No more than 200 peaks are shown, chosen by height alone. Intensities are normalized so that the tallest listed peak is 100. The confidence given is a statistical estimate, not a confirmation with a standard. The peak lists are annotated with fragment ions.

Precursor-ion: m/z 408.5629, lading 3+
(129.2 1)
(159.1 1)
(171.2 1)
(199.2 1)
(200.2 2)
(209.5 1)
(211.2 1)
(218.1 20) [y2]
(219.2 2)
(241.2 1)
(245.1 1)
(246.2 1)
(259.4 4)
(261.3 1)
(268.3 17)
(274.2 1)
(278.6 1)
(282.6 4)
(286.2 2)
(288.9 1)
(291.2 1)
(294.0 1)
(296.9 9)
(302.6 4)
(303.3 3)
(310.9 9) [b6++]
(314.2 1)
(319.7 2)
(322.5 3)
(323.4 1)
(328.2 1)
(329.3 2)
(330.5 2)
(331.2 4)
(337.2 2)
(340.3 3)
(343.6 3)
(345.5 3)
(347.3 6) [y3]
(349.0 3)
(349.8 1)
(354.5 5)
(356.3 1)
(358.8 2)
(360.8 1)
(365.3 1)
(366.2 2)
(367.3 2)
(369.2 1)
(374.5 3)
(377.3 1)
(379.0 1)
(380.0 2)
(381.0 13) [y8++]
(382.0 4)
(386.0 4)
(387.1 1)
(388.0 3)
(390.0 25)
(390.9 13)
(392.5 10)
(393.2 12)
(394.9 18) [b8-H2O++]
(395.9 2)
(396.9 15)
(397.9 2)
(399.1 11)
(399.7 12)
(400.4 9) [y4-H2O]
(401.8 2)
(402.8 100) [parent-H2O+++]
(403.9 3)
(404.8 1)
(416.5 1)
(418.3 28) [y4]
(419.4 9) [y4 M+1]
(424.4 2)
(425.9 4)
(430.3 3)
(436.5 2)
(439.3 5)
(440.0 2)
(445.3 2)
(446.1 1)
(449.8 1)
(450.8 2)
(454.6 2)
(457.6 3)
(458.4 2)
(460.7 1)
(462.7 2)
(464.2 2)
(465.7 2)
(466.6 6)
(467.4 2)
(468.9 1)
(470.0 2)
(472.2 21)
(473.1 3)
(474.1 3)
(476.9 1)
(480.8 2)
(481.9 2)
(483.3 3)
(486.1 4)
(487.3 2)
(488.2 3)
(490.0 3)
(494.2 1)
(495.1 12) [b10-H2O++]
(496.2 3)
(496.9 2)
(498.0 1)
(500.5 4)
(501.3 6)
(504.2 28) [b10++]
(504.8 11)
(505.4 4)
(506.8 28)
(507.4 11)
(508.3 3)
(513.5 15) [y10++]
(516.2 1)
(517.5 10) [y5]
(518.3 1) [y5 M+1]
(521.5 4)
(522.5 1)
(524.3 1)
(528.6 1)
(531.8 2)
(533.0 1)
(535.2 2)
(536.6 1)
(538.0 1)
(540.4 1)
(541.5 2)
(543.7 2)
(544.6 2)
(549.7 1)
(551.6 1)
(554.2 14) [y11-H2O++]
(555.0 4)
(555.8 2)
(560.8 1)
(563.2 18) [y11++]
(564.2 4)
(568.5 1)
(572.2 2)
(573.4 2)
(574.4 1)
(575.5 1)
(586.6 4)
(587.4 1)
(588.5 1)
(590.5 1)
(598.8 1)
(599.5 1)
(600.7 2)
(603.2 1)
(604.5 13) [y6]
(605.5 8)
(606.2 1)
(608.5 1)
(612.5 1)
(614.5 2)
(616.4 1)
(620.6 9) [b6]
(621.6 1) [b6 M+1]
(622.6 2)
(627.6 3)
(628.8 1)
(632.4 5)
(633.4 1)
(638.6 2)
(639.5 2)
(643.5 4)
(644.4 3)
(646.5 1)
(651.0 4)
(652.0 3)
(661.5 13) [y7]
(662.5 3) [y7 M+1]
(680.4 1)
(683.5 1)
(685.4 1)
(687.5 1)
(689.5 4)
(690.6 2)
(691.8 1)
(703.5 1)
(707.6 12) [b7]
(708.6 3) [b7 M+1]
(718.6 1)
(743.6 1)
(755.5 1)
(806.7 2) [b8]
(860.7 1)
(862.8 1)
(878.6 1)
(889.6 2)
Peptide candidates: {"VVHQVGSVAEAK": "confident"}
Molecular formula: C53H90N16O17 | Theoretical neutral mass: 1222.6670 Da | Mass error: -0.1 ppm | Explained intensity: 41% | Backbone bonds with an ion: 9 of 11 | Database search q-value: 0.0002 | Order taken from the database: H3-Q4, A11-K12

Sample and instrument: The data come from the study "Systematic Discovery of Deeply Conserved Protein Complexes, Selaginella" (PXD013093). The sample was obtained from Selaginella moellendorffii. The sample: run type: fraction series; material: green tissue; extract: native protein extract, size exclusion chromatography; fraction: SEC fraction 23. For digestion, trypsin was used. Instrument of acquisition: Orbitrap Fusion Lumos. Fragment masses are of low resolution, good to about 0.5 m/z.